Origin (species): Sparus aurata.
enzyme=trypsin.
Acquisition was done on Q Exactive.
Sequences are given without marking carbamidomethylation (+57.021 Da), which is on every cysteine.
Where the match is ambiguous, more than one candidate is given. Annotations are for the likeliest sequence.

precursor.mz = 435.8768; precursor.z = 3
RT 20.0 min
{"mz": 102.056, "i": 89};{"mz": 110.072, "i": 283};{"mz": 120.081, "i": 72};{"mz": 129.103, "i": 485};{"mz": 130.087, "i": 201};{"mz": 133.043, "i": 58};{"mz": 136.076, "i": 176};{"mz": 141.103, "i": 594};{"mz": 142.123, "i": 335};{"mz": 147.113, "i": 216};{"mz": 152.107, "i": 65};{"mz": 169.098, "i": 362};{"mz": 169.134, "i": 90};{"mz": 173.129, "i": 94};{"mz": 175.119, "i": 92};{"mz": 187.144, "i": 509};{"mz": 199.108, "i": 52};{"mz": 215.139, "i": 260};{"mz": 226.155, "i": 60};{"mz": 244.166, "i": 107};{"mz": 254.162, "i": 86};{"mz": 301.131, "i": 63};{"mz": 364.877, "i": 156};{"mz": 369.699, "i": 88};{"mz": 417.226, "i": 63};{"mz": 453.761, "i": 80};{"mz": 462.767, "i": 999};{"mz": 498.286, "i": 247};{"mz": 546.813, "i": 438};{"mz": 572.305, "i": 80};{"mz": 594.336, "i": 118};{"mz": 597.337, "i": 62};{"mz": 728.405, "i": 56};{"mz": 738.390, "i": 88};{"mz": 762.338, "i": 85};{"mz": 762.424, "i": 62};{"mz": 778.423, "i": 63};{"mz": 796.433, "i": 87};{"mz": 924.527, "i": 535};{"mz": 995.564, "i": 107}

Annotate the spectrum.
y1 +K (147.113); y2 +P (244.166); b2 +RP (254.162); b3 +Y (417.226); b6 +CNA (762.338); y1-H2O (129.103); y1-NH3 (130.087); y2-H2O (226.155); immonium H (110.072); immonium C(cam) (133.043); immonium Y (136.076)

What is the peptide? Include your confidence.
RPYCNAHYPK (firm, 99%)
Apparently also in the isolation window: ITPAPVRPSGPSK, 3+, precursor 436.25. Ions: b2 (215.139); y6 (572.305); y7 (728.405); y9 (924.527); y10 (995.564)